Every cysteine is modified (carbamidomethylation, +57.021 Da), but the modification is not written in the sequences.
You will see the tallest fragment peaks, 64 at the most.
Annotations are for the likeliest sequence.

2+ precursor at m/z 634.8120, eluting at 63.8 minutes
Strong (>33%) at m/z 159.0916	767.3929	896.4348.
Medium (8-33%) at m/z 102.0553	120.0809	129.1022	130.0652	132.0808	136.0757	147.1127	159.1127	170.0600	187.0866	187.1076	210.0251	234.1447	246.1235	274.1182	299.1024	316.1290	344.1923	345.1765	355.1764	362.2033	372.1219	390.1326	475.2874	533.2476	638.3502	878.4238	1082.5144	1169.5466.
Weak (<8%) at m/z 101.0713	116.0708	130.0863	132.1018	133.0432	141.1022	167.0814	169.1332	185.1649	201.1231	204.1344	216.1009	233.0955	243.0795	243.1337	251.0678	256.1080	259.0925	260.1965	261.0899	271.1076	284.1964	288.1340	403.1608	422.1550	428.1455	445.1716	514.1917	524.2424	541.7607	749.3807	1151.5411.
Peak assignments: 101.0713 [imm(Q)], 102.0553 [imm(E)], 129.1022 [y1-H2O], 130.0863 [y1-NH3], 136.0757 [imm(Y)], 147.1127 [y1], 159.0916 [imm(W)], 159.1127 [a2], 187.1076 [b2], 234.1447 [y2], 246.1235 [internal-SW-CO], 256.1080 [internal-SW-H2O], 259.0925 [internal-EE], 274.1182 [internal-SW], 288.1340 [internal-WE-CO], 316.1290 [internal-WE], 344.1923 [y3-H2O], 345.1765 [y3-NH3], 355.1764 [b3-H2O], 362.2033 [y3], 403.1608 [internal-SWE], 422.1550 [internal-EEY], 445.1716 [internal-WEE], 475.2874 [y4], 533.2476 [y8-NH3++], 541.7607 [y8++], 638.3502 [y5], 749.3807 [y6-H2O], 767.3929 [y6], 878.4238 [y7-H2O], 896.4348 [y7], 1082.5144 [y8], 1151.5411 [y9-H2O], 1169.5466 [y9]
Candidate: VSWEEYLQSK
Confidence: 0.99
Other candidates: none close
Modifications: none | Formula: C58H85N13O19 | Calculated mass: 1267.6085 Da | Error: +0.8 ppm | Intensity explained: 74% | Backbone bonds with an ion: 9 of 9 | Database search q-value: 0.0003 | Protein: EF-hand domain-containing protein (PLOB_00000803, A0ABN8N4I7) | Residues: 309-318 | Observed mass: 1267.609 Da

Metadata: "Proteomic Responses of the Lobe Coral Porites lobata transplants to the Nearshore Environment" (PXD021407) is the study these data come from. Sample from Porites lobata. Recorded for this sample: material: coral fragment; extract: host S9 post-mitochondrial protein fraction, tryptic digest. Digest: trypsin. Precursors were fragmented using HCD; instrument: Q Exactive.